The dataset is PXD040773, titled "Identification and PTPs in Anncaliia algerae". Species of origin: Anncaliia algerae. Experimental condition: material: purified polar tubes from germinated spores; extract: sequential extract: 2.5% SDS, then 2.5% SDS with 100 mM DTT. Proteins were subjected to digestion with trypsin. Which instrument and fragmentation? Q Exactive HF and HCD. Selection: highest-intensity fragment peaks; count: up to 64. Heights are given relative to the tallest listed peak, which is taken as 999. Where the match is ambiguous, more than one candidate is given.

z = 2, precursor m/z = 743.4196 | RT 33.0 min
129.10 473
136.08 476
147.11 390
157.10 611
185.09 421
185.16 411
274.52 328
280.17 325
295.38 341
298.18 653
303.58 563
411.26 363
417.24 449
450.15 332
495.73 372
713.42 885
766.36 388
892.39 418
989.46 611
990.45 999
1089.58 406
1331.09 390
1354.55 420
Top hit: SPLVNYVPDLIQK
Confidence: 90%
PTMs: none | Chemical formula: C69H112N16O20 | Intensity explained: 38% | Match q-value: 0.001 | From protein: Uncharacterized protein (H312_00109, A0A059F642) | Residues: 94-106 | Order taken from the database: S1-P2, V4-V7, P8-Q12
What each peak is:
  147.11 y1
  713.42 y6
  185.09 b2
  298.18 b3
  129.10 y1-H2O
  280.17 b3-H2O
  157.10 a2
  136.08 Y immonium